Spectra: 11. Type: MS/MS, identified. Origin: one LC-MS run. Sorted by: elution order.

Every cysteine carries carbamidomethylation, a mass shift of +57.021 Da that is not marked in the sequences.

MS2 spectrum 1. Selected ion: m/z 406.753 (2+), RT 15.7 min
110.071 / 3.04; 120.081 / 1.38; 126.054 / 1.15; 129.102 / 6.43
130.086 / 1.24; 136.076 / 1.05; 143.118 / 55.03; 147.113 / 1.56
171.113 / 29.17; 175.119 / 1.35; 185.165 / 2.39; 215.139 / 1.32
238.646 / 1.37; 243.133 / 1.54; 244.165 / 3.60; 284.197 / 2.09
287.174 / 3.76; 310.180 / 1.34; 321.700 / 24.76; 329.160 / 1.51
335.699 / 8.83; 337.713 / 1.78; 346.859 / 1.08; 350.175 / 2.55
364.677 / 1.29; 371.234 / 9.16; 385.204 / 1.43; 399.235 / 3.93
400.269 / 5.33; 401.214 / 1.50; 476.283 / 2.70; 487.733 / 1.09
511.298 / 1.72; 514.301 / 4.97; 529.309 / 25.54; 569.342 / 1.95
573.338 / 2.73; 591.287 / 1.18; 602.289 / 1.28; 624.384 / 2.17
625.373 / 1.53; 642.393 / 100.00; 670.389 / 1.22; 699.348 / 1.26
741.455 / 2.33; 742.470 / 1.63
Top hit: AVLERPK, 99%
Fragment matches:
129.102 y1-H2O
130.086 y1-NH3
143.118 a2
147.113 y1
171.113 b2
215.139 int. LE-CO
243.133 int. LE
244.165 y2
284.197 b3
321.700 y5^2
371.234 y6^2
399.235 int. LER
400.269 y3
511.298 y4-H2O
529.309 y4
569.342 b5
624.384 y5-H2O
642.393 y5
741.455 y6

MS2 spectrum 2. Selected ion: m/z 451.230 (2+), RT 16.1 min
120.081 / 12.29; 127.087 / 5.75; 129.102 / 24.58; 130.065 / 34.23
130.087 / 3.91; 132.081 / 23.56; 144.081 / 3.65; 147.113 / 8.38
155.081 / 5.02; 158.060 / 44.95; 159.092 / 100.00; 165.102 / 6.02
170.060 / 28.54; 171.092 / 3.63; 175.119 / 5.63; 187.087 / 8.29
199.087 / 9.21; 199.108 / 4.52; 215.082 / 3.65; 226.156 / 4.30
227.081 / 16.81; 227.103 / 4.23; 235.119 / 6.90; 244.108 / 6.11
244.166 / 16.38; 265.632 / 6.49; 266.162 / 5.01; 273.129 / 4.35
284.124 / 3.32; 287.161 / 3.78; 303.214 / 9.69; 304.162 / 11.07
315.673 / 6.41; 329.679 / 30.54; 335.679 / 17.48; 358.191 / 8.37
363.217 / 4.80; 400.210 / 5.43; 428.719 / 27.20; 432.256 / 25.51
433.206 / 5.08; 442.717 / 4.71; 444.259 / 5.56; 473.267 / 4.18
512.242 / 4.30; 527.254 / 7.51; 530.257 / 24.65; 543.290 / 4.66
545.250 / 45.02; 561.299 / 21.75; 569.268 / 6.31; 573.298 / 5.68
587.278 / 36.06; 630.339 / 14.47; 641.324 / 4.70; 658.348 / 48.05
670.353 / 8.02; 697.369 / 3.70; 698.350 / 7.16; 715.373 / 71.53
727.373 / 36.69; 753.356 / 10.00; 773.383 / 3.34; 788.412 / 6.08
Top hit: WGPEERK, 99%
Fragment matches:
129.102 y1-H2O
130.087 y1-NH3
147.113 y1
159.092 imm(W)
244.108 b2
284.124 int. GPE
303.214 y2
329.679 y5^2
358.191 y6^2
432.256 y3
442.717 precursor-NH3^2
512.242 int. PEER
543.290 y4-H2O
561.299 y4
641.324 y5-NH3
658.348 y5
697.369 y6-H2O
698.350 y6-NH3
715.373 y6

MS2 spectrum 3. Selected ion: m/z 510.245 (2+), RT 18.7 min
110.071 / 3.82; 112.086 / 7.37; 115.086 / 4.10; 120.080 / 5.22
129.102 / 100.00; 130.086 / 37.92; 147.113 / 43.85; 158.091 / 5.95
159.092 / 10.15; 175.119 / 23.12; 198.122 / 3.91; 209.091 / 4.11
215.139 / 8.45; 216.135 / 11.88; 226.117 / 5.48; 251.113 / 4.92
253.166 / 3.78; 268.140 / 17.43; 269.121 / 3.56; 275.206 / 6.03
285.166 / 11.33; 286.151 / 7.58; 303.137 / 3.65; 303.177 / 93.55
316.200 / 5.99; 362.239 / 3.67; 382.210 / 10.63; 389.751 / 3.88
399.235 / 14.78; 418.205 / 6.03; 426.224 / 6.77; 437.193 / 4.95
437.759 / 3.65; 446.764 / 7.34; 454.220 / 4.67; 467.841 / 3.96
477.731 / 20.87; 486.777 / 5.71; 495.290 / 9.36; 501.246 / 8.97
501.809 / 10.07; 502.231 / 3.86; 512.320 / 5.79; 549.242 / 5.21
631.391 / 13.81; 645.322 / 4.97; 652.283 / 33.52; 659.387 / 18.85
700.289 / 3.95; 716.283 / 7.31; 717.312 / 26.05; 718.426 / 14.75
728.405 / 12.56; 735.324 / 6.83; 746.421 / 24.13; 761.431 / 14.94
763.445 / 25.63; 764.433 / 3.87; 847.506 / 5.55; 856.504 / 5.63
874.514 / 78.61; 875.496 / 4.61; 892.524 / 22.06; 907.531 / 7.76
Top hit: QRWMDQR, 99%
Fragment matches:
112.086 imm(R-NH3)
158.091 y1-NH3
159.092 imm(W)
175.119 y1
268.140 b2-NH3
285.166 b2
286.151 y2-NH3
303.177 y2
418.205 y3
454.220 b3-NH3
549.242 y4
700.289 b5-NH3
717.312 b5
735.324 y5

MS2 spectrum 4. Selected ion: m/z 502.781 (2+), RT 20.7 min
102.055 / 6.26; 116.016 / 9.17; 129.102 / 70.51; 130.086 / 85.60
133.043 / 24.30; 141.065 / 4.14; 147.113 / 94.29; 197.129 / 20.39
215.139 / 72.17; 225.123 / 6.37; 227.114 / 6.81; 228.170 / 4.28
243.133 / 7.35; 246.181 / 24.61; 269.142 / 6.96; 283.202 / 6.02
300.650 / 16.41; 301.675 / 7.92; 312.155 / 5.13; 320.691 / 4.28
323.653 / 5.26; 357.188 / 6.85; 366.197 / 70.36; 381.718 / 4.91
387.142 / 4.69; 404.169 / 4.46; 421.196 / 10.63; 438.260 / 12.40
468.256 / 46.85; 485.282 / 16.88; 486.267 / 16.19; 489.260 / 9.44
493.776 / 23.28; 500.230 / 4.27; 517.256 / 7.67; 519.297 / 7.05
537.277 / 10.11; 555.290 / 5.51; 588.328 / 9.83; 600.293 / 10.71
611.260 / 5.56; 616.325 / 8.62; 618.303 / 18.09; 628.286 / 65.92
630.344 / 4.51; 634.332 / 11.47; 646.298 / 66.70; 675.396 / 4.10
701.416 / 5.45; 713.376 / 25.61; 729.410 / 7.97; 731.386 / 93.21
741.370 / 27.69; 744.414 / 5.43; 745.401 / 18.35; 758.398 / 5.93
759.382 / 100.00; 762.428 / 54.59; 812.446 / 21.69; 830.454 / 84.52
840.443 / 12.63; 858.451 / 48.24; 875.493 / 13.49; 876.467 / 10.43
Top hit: ELSRCLVK, 99%
Fragment matches:
102.055 a1
129.102 y1-H2O
130.086 y1-NH3
133.043 imm(C(cam))
147.113 y1
215.139 a2
225.123 b2-H2O
228.170 y2-H2O
243.133 b2
246.181 y2
312.155 b3-H2O
323.653 b5^2
381.718 y6^2
404.169 int. SRC
438.260 y7^2
468.256 b4-H2O
486.267 b4
493.776 precursor-H2O^2
517.256 int. LSRC
519.297 y4
618.303 a5
628.286 b5-H2O
646.298 b5
675.396 y5
731.386 a6
741.370 b6-H2O
744.414 y6-H2O
745.401 y6-NH3
759.382 b6
762.428 y6
830.454 a7
840.443 b7-H2O
858.451 b7

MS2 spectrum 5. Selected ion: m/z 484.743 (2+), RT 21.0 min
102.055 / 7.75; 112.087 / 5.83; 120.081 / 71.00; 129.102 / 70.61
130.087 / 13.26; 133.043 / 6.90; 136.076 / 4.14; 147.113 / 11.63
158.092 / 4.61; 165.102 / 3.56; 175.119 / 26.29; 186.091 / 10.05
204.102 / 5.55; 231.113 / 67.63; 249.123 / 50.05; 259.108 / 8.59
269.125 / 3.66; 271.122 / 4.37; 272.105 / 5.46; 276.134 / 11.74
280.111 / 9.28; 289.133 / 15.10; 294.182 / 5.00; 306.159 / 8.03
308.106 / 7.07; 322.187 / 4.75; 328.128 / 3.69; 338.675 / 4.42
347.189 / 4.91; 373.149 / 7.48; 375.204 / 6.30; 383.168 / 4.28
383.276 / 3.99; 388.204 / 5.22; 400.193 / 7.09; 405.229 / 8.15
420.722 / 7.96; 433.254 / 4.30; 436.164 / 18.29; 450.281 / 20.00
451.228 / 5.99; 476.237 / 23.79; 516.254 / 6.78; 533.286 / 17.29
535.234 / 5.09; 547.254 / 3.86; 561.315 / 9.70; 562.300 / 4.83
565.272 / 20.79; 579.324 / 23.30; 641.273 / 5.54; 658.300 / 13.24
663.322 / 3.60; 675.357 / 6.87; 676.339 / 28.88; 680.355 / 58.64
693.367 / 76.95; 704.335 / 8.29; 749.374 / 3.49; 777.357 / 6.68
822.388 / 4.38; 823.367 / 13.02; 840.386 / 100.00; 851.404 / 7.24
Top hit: KCFQVMR, 99%
Fragment matches:
112.087 imm(R-NH3)
120.081 imm(F)
133.043 imm(C(cam))
158.092 y1-NH3
175.119 y1
271.122 b2-H2O
272.105 b2-NH3
289.133 b2
306.159 y2
375.204 int. FQV
388.204 y3-NH3
405.229 y3
436.164 int. CFQ
516.254 y4-NH3
533.286 y4
535.234 int. CFQV
663.322 b5
680.355 y5
840.386 y6

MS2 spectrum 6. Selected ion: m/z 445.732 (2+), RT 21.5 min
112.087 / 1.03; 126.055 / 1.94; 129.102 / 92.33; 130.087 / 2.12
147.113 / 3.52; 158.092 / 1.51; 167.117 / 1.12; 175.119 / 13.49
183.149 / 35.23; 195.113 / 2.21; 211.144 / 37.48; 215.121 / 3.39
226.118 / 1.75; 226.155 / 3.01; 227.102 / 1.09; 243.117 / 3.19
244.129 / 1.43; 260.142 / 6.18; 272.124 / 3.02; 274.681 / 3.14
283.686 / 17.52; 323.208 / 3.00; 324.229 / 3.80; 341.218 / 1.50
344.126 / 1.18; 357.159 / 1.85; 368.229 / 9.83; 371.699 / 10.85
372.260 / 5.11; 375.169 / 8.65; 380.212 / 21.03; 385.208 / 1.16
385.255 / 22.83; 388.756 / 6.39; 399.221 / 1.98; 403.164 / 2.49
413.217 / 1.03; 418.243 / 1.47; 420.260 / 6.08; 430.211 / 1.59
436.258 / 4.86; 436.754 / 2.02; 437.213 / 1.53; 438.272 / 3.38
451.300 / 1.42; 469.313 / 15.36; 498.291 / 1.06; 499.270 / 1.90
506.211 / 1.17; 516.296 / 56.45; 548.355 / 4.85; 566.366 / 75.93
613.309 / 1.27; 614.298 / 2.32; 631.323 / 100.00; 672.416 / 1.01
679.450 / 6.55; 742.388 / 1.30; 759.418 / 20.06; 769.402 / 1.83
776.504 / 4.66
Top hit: MKDMPLR, 99%
Fragment matches:
112.087 imm(R-NH3)
158.092 y1-NH3
175.119 y1
243.117 b2-NH3
244.129 int. KD
260.142 b2
344.126 int. DMP
357.159 b3-H2O
368.229 y3-NH3
371.699 y6-NH3^2
375.169 b3
380.212 y6^2
385.255 y3
499.270 y4-NH3
506.211 b4
516.296 y4
613.309 y5-H2O
614.298 y5-NH3
631.323 y5
742.388 y6-NH3
759.418 y6
Likely also present: IPIPPPKK [z=2] - y1 147.113, b2 211.144, b3 324.229, y3 372.260, y4 469.313, y5 566.366, y6 679.450, y7 776.504

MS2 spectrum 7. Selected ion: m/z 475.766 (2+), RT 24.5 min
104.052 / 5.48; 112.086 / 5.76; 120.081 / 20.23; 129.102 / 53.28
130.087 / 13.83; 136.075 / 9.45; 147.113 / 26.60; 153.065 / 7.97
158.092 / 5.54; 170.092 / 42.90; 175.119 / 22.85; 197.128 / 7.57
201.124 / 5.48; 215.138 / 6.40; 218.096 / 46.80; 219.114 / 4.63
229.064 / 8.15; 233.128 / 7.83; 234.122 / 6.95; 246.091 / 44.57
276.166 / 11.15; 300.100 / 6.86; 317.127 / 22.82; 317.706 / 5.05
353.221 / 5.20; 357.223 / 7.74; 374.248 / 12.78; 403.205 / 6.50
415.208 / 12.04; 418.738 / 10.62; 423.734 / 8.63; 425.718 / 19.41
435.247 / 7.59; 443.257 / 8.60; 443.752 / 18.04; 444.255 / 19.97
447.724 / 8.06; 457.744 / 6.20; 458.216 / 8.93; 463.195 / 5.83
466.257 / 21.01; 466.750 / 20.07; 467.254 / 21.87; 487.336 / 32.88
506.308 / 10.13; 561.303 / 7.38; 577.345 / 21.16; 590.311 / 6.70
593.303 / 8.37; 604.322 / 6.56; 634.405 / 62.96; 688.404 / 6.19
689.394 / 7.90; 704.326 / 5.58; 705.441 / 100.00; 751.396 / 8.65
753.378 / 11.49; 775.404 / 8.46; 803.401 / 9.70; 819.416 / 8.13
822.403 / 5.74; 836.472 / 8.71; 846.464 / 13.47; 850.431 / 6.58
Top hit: NMAFIARK, 99%
Fragment matches:
104.052 imm(M)
112.086 imm(R-NH3)
120.081 imm(F)
129.102 y1-H2O
130.087 y1-NH3
147.113 y1
218.096 a2
219.114 int. AF
229.064 b2-NH3
246.091 b2
300.100 b3-NH3
317.127 b3
317.706 y5^2
353.221 y6^2
357.223 y3-NH3
374.248 y3
418.738 y7^2
467.254 precursor-NH3^2
487.336 y4
634.405 y5
688.404 y6-NH3
705.441 y6
836.472 y7

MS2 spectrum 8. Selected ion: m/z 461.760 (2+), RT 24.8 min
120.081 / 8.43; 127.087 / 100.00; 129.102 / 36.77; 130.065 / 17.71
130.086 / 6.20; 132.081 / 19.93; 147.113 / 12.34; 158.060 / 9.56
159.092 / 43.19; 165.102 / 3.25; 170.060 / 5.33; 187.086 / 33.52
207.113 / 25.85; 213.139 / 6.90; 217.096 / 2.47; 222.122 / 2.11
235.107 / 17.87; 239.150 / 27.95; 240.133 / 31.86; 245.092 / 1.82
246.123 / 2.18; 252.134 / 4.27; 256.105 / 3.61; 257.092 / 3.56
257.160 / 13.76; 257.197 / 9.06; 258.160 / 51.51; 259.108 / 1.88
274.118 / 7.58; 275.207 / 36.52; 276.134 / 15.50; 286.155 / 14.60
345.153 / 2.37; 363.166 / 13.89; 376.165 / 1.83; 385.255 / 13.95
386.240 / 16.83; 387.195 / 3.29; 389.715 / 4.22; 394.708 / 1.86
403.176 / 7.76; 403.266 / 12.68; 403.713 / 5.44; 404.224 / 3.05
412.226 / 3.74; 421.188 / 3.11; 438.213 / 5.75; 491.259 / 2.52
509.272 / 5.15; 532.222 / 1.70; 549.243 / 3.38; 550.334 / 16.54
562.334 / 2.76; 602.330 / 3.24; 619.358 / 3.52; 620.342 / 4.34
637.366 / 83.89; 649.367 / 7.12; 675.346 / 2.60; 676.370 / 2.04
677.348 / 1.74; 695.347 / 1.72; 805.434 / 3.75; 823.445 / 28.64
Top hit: VWSFQKK, 99%
Fragment matches:
120.081 imm(F)
129.102 y1-H2O
130.086 y1-NH3
147.113 y1
159.092 imm(W)
207.113 int. SF-CO
217.096 int. SF-H2O
235.107 int. SF
246.123 int. WS-CO
257.160 int. QK
257.197 y2-H2O
258.160 a2
274.118 int. WS
275.207 y2
276.134 int. FQ
286.155 b2
345.153 int. SFQ-H2O
363.166 int. SFQ
385.255 y3-H2O
386.240 y3-NH3
403.176 int. WSF-H2O
403.266 y3
403.713 y6-NH3^2
412.226 y6^2
421.188 int. WSF
491.259 int. SFQK
549.243 int. WSFQ
550.334 y4
619.358 y5-H2O
620.342 y5-NH3
637.366 y5
805.434 y6-H2O
823.445 y6

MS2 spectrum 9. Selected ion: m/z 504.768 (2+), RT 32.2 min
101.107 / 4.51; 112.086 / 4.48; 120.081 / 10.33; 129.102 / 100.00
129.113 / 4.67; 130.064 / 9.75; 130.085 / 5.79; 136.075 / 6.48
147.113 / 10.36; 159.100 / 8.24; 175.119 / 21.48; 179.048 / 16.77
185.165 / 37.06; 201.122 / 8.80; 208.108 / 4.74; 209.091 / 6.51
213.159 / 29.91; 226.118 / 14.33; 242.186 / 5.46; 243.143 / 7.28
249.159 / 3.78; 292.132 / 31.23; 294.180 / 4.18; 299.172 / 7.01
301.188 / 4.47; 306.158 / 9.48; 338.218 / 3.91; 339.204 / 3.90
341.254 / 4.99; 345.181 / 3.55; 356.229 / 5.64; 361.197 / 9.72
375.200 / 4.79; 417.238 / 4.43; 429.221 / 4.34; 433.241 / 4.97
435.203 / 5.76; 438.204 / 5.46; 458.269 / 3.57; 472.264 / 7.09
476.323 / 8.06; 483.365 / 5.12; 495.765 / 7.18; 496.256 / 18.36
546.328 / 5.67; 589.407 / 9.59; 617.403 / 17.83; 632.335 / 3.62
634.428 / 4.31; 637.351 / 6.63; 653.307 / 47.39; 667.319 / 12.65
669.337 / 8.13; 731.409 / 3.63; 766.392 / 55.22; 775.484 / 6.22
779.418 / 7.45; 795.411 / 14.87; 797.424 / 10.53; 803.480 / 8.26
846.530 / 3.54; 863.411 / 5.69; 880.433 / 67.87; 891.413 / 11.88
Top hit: KNLFAEMR, 99%
Fragment matches:
101.107 a1
112.086 imm(R-NH3)
120.081 imm(F)
129.113 imm(R)
175.119 y1
226.118 b2-NH3
243.143 b2
306.158 y2
338.218 b3-H2O
339.204 b3-NH3
356.229 b3
375.200 int. NLF
435.203 y3
495.765 precursor-H2O^2
496.256 precursor-NH3^2
653.307 y5
766.392 y6
863.411 y7-NH3
880.433 y7

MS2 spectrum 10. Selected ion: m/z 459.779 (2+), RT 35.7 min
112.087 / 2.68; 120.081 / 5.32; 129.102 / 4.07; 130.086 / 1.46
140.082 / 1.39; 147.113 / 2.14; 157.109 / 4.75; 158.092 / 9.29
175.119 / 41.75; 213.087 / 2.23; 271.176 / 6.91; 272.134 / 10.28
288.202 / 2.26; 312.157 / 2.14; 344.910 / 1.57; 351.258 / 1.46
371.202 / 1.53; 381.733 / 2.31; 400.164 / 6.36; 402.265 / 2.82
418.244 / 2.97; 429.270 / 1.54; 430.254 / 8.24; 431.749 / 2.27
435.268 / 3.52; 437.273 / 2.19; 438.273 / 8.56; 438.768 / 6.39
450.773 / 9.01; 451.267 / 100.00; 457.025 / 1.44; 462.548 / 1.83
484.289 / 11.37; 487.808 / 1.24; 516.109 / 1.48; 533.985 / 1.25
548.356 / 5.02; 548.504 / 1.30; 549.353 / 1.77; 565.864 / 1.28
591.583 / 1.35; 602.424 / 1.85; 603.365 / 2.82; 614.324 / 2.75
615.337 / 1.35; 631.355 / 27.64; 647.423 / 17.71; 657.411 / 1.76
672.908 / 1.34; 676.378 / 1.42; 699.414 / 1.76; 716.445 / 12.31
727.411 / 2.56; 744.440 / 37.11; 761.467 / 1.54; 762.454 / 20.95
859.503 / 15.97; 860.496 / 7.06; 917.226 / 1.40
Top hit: RDVLFLR, 99%
Fragment matches:
112.087 imm(R-NH3)
120.081 imm(F)
157.109 y1-H2O
158.092 y1-NH3
175.119 y1
271.176 y2-NH3
272.134 b2
288.202 y2
371.202 b3
381.733 y6^2
418.244 y3-NH3
435.268 y3
450.773 precursor-H2O^2
451.267 precursor-NH3^2
484.289 b4
548.356 y4
614.324 b5-NH3
631.355 b5
647.423 y5
716.445 a6
727.411 b6-NH3
744.440 b6
762.454 y6

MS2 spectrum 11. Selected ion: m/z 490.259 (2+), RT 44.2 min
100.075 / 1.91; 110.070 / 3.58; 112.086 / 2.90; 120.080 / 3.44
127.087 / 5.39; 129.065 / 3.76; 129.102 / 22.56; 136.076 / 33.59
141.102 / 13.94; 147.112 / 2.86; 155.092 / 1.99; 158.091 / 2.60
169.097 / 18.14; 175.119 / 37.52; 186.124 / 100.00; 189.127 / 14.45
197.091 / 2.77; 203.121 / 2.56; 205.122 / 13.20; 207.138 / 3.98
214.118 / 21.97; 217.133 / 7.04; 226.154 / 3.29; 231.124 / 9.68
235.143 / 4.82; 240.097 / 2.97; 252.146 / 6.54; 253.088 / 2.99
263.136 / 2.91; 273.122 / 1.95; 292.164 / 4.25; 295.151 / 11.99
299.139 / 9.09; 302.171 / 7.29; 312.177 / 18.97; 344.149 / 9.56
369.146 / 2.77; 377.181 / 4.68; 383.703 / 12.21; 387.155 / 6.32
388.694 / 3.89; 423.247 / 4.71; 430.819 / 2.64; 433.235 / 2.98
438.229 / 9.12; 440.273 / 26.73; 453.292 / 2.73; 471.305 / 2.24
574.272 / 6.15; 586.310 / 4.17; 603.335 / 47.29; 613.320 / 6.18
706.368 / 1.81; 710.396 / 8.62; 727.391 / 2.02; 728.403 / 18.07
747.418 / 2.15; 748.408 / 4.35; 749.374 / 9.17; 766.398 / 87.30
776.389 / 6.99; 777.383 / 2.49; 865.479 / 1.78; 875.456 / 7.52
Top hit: NVYYKHR, 99%
Fragment matches:
110.070 imm(H)
112.086 imm(R-NH3)
136.076 imm(Y)
158.091 y1-NH3
175.119 y1
186.124 a2
197.091 b2-NH3
214.118 b2
292.164 int. YK
295.151 y2-NH3
302.171 y4^2
312.177 y2
377.181 b3
383.703 y5^2
423.247 y3-NH3
433.235 y6^2
440.273 y3
586.310 y4-NH3
603.335 y4
749.374 y5-NH3
766.398 y5

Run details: The sample: run type: standard. Fragmentation was carried out by HCD. Origin: chemical peptide synthesis.